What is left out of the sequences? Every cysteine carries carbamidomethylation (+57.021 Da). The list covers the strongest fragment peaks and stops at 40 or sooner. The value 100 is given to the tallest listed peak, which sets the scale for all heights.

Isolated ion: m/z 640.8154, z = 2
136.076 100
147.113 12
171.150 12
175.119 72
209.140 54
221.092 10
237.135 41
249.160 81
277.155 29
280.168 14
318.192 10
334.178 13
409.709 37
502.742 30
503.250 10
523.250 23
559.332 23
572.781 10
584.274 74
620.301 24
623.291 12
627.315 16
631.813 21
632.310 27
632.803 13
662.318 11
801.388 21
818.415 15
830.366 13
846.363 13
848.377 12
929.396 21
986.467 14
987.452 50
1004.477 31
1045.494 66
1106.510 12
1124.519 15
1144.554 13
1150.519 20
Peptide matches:
1. IYGEGSDEVRR (confidence 0.99)
Modified residues: none
Calculated mass: 1279.6157 Da
Error: +0.4 ppm
From protein: Protein SGT1 homolog (101742272, A0A8R2AQA2)
Taxon: Bombyx mori
Fragment ions:
175.12  y(1)
559.33  y(4)
818.42  y(7)
409.71  y(7) 2+
1004.48  y(9)
502.74  y(9) 2+
584.27  y(10) 2+
277.16  b(2)
334.18  b(3)
1106.51  b(10)
801.39  y(7)-NH3
986.47  y(9)-H2O
987.45  y(9)-NH3
1150.52  y(10)-NH3
249.16  a(2)
631.81  precursor-H2O 2+
221.09  int(YG)
136.08  imm. Y
632.31  precursor-H2O 2+ M+1

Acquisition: The sample was obtained from Bombyx mori. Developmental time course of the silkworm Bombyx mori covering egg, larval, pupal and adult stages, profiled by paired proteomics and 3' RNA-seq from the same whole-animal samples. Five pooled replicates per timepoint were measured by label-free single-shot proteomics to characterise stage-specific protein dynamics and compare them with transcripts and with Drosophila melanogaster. The sample: material: whole animal; time: egg, freshly laid (white); stage: egg. The proteins underwent trypsin digestion. Mass spectrometer Orbitrap Exploris 480, fragmentation HCD.